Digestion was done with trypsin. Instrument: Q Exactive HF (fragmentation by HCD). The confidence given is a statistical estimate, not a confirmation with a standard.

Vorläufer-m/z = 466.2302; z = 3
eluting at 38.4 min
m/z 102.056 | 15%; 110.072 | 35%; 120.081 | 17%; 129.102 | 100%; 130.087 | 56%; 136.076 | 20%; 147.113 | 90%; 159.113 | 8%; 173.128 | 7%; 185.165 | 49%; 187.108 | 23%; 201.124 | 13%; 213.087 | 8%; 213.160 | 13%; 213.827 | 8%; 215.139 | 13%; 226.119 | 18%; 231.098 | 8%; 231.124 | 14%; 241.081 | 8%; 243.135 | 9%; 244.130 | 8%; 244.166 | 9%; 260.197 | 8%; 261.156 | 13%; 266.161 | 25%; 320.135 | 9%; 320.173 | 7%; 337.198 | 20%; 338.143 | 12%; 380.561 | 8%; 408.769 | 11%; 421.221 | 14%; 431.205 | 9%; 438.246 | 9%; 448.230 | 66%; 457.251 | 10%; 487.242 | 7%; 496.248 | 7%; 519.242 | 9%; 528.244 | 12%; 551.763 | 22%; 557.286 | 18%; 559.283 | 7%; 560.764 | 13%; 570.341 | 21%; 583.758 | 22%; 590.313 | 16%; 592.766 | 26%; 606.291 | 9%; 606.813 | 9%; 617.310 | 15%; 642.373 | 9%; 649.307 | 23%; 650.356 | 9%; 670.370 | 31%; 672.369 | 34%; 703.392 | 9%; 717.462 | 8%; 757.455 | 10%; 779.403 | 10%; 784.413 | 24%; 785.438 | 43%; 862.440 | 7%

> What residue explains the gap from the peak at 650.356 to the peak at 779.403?
Taking the difference yields 129.047, in agreement with glutamate (E), residue mass 129.043.

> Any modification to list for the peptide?
Yes. To be listed: oxidation on M5.

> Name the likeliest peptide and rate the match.
1) VLEEM[Oxidation]EARFEK [0.99]

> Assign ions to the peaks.
129.102 y1-H2O, 147.113 y1, 130.087 y1-NH3, 185.165 a2, 592.766 y9^2+, 649.307 y10^2+, 583.758 y9-H2O^2+, 120.081 F immonium, 102.056 E immonium, 617.310 y10-CH4SO^2+, 560.764 y9-CH4SO^2+, 213.160 b2, 528.244 y8^2+, 779.403 y6, 650.356 y5, 519.242 y8-H2O^2+, 496.248 y8-CH4SO^2+, 862.440 y7-CH4SO